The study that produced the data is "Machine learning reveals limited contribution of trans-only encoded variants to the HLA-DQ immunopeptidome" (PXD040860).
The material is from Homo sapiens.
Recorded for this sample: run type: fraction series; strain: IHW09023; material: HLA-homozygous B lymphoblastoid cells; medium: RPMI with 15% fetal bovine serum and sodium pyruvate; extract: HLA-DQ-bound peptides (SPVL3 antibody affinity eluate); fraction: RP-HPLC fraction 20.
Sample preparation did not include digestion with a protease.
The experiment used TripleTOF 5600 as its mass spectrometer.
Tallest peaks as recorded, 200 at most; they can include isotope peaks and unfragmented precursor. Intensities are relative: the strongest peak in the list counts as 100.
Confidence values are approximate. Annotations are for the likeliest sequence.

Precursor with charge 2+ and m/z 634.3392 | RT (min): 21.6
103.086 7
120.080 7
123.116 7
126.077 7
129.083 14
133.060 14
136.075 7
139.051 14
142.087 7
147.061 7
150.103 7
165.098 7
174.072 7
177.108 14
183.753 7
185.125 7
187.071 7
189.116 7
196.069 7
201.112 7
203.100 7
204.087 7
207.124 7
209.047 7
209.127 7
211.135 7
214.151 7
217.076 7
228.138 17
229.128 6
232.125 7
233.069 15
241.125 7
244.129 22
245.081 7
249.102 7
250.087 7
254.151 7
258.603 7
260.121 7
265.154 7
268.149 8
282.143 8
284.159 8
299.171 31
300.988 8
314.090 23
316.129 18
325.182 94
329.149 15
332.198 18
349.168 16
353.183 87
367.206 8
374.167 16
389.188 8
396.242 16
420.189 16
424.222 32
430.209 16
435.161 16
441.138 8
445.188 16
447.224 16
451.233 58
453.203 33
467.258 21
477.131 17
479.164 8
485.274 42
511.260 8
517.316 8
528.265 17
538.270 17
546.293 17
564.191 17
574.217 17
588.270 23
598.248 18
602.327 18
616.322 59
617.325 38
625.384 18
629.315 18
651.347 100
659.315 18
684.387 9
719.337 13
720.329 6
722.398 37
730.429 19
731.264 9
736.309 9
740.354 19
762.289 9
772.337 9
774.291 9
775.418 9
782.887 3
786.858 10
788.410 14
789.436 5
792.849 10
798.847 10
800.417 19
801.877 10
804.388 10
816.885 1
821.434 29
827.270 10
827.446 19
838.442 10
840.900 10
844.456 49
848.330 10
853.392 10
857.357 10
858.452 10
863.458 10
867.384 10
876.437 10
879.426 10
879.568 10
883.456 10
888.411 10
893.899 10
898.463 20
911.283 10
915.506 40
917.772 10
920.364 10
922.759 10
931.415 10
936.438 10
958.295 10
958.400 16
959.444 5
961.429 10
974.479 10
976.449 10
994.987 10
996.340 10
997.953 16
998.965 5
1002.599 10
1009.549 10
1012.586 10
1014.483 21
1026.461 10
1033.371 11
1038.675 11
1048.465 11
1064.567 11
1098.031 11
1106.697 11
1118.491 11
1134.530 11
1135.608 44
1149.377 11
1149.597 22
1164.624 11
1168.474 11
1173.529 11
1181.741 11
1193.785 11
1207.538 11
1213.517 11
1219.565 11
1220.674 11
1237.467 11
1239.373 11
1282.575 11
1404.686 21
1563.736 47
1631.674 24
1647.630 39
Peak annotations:
133.060 y1
332.198 y3
447.224 y4
546.293 y5
844.456 y8
915.506 y9
353.183 b4
424.222 b5
538.270 b6
651.347 b7
722.398 b8
1064.567 b11
1135.608 b12
187.071 y2-NH3
827.446 y8-NH3
898.463 y9-NH3
299.171 int LAN
Proposed sequence: (pyro)-QGALANIAVDKAN
Probability correct: 99%
Other possibilities: none
Mods: cyclisation to pyroglutamate on the N-terminus; Error: +5.5 ppm; Intensity explained: 21%; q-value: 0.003; Species: Homo sapiens; Observed mass: 1266.664 Da